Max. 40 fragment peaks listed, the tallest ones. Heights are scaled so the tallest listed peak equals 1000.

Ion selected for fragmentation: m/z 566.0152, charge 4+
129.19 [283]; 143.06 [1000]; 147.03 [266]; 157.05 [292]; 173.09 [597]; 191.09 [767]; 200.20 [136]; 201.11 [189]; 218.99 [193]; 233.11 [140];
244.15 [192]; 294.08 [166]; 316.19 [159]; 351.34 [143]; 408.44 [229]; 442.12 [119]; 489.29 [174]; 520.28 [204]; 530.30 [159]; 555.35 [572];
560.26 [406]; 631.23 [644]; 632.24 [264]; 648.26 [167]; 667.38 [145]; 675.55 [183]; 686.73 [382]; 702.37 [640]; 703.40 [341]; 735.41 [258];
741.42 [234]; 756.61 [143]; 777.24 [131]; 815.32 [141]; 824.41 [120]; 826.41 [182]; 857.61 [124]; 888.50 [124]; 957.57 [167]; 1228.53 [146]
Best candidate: SMEAEMIHMQEELAAAERGK [very high]
Modified residues: none | Chemical formula: C92H153N27O33S3 | Calculated mass: 2260.0286 Da | Share of listed intensity explained: 47% | Backbone bonds with an ion: 11 of 19 | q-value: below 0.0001 | Observed mass: 2260.032 Da
Annotated peaks:
129.19 [283] = n/a; 143.06 [1000] = n/a; 147.03 [266] = y1; 157.05 [292] = n/a; 173.09 [597] = n/a; 191.09 [767] = a2; 200.20 [136] = n/a; 201.11 [189] = n/a; 218.99 [193] = b2; 233.11 [140] = n/a;
244.15 [192] = n/a; 294.08 [166] = n/a; 316.19 [159] = y6 2+; 351.34 [143] = n/a; 408.44 [229] = y8 2+; 442.12 [119] = n/a; 489.29 [174] = y4; 520.28 [204] = n/a; 530.30 [159] = n/a; 555.35 [572] = n/a;
560.26 [406] = y5; 631.23 [644] = y6; 632.24 [264] = y6 M+1; 648.26 [167] = n/a; 667.38 [145] = n/a; 675.55 [183] = n/a; 686.73 [382] = b18 3+; 702.37 [640] = y7; 703.40 [341] = y7 M+1; 735.41 [258] = y13 2+;
741.42 [234] = n/a; 756.61 [143] = n/a; 777.24 [131] = n/a; 815.32 [141] = y8; 824.41 [120] = n/a; 826.41 [182] = n/a; 857.61 [124] = y15 2+; 888.50 [124] = n/a; 957.57 [167] = y17 2+; 1228.53 [146] = n/a

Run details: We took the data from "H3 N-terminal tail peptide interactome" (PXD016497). Organism of origin: Xenopus laevis. Recorded for this sample: material: egg extract; extract: biotinylated H3.3 N-terminal tail peptide pull-down, streptavidin beads. The proteins had been digested by trypsin. Fragmentation was carried out by HCD, with Orbitrap Fusion as the instrument. Fragment tolerance: 0.5 m/z.